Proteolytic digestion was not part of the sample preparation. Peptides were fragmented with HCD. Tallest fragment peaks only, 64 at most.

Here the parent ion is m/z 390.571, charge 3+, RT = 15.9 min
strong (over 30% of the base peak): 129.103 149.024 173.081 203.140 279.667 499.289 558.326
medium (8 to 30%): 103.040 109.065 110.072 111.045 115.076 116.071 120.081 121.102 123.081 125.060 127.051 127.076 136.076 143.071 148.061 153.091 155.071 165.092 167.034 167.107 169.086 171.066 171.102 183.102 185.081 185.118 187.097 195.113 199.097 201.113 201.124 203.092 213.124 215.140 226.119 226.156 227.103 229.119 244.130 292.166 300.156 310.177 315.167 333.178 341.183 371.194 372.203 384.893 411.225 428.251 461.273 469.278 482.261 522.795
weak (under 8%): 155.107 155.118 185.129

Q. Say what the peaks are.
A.
y5 558.326
y5++ 279.667
b5 499.289
b2 244.130
y2-NH3 201.124
y3 333.178
y4 461.273
internal PKDK 469.278
y3-H2O 315.167
b5-NH3 482.261
b2-H2O 226.119
internal DLA 300.156
internal PKD 341.183
precursor-NH3+++ 384.893
internal DLAA 371.194
b4 428.251
b4-NH3 411.225
b2-NH3 227.103

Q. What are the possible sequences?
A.
1. KDLAAIPKDKA (confidence 99%)